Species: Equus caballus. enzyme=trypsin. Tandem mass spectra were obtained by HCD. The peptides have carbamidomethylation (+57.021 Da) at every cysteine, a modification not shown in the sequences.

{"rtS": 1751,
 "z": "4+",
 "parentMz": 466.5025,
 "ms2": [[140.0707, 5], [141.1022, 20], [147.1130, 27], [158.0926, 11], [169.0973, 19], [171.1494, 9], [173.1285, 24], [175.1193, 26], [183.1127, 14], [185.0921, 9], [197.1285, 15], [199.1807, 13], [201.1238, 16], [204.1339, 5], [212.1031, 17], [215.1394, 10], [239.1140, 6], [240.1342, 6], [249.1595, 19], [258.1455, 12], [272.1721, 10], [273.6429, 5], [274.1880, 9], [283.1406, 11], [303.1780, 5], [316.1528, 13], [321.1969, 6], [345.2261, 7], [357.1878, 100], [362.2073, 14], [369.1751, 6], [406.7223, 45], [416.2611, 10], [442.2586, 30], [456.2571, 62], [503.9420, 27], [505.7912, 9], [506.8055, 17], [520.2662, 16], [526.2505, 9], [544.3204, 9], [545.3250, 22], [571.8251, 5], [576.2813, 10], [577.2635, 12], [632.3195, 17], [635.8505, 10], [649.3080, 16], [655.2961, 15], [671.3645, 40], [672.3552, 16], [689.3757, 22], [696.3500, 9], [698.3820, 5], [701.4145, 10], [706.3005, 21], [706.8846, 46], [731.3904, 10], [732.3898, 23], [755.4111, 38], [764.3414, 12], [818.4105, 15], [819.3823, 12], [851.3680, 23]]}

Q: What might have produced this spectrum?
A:
1. APNAPAAEEARKSPQGIR	firm, 99%

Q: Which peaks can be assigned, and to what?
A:
a2	141.10
y1-NH3	158.09
b2	169.10
y1	175.12
int(APA)	240.13
b3	283.14
y3	345.23
int(EAR)	357.19
int(PAAE)	369.18
y4-NH3	456.26
y14+++	503.94
y9++	506.81
b7-NH3	576.28
y11++	635.85
y12++	671.36
y13++	706.88
y14++	755.41

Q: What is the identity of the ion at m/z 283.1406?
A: Assignment for m/z 283.1406: b3, i.e. the first 3 residues (APN), charge 1+.